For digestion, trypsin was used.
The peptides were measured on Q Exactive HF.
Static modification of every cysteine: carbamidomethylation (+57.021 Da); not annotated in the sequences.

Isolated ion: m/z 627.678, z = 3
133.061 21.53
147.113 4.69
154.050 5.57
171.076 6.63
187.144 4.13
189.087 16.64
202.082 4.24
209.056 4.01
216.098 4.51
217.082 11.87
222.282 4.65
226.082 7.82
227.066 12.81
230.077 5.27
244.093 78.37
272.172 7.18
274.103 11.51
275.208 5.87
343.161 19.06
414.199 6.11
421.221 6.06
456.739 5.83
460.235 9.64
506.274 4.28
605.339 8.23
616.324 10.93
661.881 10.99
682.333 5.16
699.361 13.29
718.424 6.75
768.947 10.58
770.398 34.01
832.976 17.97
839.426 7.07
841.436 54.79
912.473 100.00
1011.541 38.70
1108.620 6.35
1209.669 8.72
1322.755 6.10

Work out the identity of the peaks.
147.113: y1; 189.087: a2; 202.082: int(GGS); 216.098: int(TGG); 217.082: b2; 274.103: b3; 275.208: y2; 605.339: y11(2+); 661.881: y12(2+); 718.424: y13(2+); 768.947: y14(2+); 832.976: y16(2+); 1108.620: y10; 1209.669: y11; 1322.755: y12

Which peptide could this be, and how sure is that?
SEGATILTGGSRPEHLKK
Estimated confidence: firm, 99%
Not ruled out: none

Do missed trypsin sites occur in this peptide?
No cut occurred after K17, so the count is 1.

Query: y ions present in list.
y1, y2, y10, y11, y12, y13, y14 and y16.

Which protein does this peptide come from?
aminobutyraldehyde dehydrogenase (KK1_031366, A0A151RWX6), residues 354 to 371 (other genes whose proteins hold it: 1).

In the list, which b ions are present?
b2 and b3.